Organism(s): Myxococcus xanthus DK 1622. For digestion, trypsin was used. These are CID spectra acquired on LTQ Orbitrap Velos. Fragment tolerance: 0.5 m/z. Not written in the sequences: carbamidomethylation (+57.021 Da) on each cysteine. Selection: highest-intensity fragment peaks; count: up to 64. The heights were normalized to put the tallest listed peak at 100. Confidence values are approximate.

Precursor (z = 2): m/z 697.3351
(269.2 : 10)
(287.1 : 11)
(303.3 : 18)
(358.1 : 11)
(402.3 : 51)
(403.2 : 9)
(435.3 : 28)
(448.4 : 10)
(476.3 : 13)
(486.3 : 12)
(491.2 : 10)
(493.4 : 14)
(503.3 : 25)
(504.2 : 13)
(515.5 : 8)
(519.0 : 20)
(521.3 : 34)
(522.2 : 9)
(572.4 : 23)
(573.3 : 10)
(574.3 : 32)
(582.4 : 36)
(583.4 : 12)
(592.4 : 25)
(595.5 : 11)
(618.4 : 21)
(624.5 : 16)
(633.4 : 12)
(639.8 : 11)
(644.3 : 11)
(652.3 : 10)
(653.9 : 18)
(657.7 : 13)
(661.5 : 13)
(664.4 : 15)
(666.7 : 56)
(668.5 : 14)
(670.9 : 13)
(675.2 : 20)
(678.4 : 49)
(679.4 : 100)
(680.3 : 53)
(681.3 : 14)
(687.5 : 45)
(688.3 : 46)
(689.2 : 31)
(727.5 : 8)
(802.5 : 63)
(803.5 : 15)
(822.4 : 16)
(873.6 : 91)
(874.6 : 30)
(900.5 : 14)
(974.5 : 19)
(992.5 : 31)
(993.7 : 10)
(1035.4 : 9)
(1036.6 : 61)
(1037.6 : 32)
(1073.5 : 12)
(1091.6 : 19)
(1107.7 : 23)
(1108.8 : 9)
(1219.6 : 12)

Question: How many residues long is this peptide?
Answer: It has 13 residues.

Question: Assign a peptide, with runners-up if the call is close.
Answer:
1. GTQAYADDGIVQR, probability 99%

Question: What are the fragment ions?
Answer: 269.2 [b3-H2O+]; 287.1 [b3+]; 303.3 [y2+]; 358.1 [b4+]; 402.3 [y3+]; 403.2 [y3+ isotope]; 493.4 [a5+]; 503.3 [b5-H2O+]; 515.5 [y4+]; 519.0 [y9++]; 521.3 [b5+]; 522.2 [b5+ isotope]; 572.4 [y5+]; 573.3 [y5+ isotope]; 574.3 [b6-H2O+]; 592.4 [b6+]; 618.4 [y11++]; 687.5 [y6+]; 688.3 [p-H2O++]; 802.5 [y7+]; 803.5 [y7+ isotope]; 822.4 [b8+]; 873.6 [y8+]; 874.6 [y8+ isotope]; 974.5 [b10-H2O+]; 992.5 [b10+]; 1036.6 [y9+]; 1037.6 [y9+ isotope]; 1073.5 [b11-H2O+]; 1091.6 [b11+]; 1107.7 [y10+]; 1108.8 [y10+ isotope]; 1219.6 [b12+]

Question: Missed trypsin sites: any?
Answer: Zero missed sites.

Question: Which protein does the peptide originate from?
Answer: Delta-aminolevulinic acid dehydratase (hemB, Q1D4Z5), residues 102 to 114.

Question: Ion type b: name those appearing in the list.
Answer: b3, b4, b5, b6, b8, b10, b11 and b12.

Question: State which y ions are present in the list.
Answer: y2, y3, y4, y5, y6, y7, y8, y9, y10 and y11.